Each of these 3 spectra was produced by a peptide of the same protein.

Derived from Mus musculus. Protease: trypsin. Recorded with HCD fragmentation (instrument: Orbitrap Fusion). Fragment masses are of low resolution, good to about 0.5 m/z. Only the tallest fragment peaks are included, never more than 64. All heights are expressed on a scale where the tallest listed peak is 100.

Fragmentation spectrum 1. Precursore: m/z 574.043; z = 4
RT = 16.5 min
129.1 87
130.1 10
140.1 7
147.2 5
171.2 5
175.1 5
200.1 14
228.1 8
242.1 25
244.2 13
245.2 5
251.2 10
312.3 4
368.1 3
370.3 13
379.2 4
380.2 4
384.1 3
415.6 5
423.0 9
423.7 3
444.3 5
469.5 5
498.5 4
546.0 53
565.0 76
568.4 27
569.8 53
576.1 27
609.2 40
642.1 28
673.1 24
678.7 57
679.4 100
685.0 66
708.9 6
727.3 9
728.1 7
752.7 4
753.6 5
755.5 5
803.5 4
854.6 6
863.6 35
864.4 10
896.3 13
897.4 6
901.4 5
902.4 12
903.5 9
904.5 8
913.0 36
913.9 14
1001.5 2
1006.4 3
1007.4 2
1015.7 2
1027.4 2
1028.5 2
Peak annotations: 175.1 is y1 +R, 444.3 is y8²⁺, 1015.7 is y9 +K, 565.0 is y10²⁺ +N, 423.0 is y11³⁺ +H, 755.5 is y13²⁺ +QD, 863.6 is y15²⁺ +SE, 576.1 is y15³⁺, 913.0 is y16²⁺ +V, 609.2 is y16³⁺, 642.1 is y17³⁺ +V, 685.0 is y18³⁺ +Q, 727.3 is y19³⁺ +K, 242.1 is b2 +LK, 370.3 is b3 +Q, 469.5 is b4 +V, 568.4 is b5 +V, 228.1 is y2-H2O, 569.8 is precursor-H2O⁴⁺
Best candidate: LKQVVSEQDHNKGHSTQMAR (0.99)

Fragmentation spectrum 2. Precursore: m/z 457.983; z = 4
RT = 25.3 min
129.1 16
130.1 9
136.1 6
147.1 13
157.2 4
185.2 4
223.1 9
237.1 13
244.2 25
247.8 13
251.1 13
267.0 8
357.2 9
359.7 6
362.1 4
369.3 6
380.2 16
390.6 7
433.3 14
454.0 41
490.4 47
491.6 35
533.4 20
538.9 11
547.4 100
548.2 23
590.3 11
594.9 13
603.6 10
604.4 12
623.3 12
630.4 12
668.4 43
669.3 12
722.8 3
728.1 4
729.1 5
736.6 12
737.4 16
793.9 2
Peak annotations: 147.1 is y1 +K, 244.2 is y2 +P, 357.2 is y3 +I, 247.8 is y4²⁺ +H, 623.3 is y5 +E, 157.2 is b2²⁺ +RR, 433.3 is b6²⁺, 490.4 is b7²⁺ +N, 668.4 is b10²⁺ +NLE, 793.9 is b12²⁺ +HI, 590.3 is b4-NH3, 594.9 is b9-H2O²⁺, 129.1 is a1 or y1-H2O, 547.4 is y9²⁺ or b8²⁺, 136.1 is Y immonium
Best candidate: RRYMEENNLEHIPK (0.99)

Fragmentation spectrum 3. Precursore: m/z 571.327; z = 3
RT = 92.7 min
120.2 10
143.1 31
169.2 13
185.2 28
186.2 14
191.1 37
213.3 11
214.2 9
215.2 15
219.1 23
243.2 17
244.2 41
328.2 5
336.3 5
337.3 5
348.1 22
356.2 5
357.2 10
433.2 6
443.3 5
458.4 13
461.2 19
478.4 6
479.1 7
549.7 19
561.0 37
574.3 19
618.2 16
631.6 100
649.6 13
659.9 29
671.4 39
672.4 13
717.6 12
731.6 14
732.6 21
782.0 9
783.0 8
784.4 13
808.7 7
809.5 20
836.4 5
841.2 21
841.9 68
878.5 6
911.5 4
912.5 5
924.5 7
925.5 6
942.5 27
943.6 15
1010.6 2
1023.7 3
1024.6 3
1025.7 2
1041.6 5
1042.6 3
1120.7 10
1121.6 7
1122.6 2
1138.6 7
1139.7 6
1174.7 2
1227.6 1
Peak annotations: 244.2 is y2 +PK, 357.2 is y3 +L, 458.4 is y4 +T, 671.4 is y6 +NV, 784.4 is y7 +L, 942.5 is y9 +GT, 219.1 is b2 +SM, 348.1 is b3 +E, 461.2 is b4 +I, 574.3 is b5 +L, 924.5 is y9-H2O, 1120.7 is y11-H2O, 561.0 is y11-H2O²⁺, 809.5 is b8-H2O, 191.1 is a2, 433.2 is a4, 672.4 is y6 iso1, 943.6 is y9 iso1, 1121.6 is y11-H2O iso1
Best candidate: SMEILPVGTLNVTLPK (0.99)

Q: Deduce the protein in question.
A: Oxysterol-binding protein-related protein 6 (Osbpl6, Q8BXR9).

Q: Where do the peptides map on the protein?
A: LKQVVSEQDHNKGHSTQMAR (428-447), SMEILPVGTLNVTLPK (729-744), RRYMEENNLEHIPK (908-921).

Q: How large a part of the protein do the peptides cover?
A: 50 of the 959 residues, or 5%.